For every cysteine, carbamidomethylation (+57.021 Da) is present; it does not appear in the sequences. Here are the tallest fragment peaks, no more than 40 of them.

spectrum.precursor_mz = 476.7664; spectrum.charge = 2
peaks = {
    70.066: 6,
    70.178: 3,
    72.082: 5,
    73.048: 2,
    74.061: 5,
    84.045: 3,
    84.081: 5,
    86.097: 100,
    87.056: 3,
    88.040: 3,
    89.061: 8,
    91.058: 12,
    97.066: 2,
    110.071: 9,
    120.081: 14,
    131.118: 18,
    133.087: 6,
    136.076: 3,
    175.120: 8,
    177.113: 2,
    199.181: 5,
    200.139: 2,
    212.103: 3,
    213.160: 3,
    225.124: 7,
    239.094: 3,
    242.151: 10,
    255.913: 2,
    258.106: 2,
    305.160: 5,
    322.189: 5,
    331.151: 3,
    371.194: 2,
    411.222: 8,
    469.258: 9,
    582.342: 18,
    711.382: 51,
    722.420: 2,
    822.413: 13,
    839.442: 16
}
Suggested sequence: LQELFFR [99%]
Calculated mass: 951.5178 Da | Error: +0.5 ppm | Cleavages seen: 6 of 6 | Observed mass: 951.518 Da | Residues the ladder does not order: none
Matched peaks: 86.10 imm L/I; 711.38 y5; 582.34 y4; 839.44 y6; 120.08 imm F; 822.41 y6-NH3; 242.15 b2; 469.26 y3; 175.12 y1; 411.22 y6-H2O(2+); 225.12 b2-NH3; 305.16 y2-NH3; 322.19 y2; 84.05 imm E-H2O; 371.19 b3

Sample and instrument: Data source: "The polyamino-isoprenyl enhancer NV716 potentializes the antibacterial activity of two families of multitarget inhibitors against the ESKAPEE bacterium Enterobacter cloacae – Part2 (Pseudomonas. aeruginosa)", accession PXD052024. The sample is from Pseudomonas aeruginosa BWHPSA046. The peptides result from digestion with trypsin. Run on Q Exactive Plus. Multiply charged fragments may be listed at their singly charged m/z, since the data were charge-deconvoluted.